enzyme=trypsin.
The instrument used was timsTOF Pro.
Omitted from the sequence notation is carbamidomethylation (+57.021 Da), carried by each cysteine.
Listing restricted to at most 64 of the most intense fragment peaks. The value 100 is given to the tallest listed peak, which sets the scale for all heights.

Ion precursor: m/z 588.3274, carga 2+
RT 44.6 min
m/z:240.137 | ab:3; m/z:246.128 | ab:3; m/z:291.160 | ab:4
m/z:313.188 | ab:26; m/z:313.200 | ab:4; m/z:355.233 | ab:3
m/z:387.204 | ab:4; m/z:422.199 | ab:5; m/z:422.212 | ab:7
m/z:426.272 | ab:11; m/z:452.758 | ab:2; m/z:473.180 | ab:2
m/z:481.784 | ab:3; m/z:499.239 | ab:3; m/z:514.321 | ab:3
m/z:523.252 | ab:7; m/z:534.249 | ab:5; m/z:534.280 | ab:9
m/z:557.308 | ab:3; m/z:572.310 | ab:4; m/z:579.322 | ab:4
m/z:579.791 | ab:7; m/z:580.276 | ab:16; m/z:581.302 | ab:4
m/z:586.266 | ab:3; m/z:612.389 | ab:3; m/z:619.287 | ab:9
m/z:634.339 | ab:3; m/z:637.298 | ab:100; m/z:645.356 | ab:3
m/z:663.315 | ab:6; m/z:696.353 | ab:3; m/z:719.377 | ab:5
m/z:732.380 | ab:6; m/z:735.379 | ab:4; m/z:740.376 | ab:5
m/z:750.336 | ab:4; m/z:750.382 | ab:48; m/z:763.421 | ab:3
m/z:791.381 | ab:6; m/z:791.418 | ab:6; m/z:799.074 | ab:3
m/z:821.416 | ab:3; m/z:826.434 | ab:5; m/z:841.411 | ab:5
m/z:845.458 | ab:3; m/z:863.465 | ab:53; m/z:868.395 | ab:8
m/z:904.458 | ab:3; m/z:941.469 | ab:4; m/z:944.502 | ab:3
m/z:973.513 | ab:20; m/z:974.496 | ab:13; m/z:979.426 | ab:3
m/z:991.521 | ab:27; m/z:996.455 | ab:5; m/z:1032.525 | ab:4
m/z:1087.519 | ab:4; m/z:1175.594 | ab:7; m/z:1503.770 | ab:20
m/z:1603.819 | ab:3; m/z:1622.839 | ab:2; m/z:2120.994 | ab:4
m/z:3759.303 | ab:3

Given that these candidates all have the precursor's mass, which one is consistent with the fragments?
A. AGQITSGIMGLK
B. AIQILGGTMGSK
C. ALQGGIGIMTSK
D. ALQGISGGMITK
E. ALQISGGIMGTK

(B)
Ion matches (b and y): 0 for A, 9 for B, 4 for C, 3 for D and 5 for E.

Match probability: 99%
Peak assignments: y(4) = 422.212, y(5) = 523.252, y(6) = 580.276, y(7) = 637.298, y(8) = 750.382, y(9) = 863.465, y(10) = 991.521, b(3) = 313.188, b(4) = 426.272, y(7)-H2O = 619.287, y(8)-H2O = 732.380, y(9)-H2O = 845.458, y(10)-H2O = 973.513, y(10)-NH3 = 974.496, prec-H2O(2+) = 579.322, int IQI = 355.233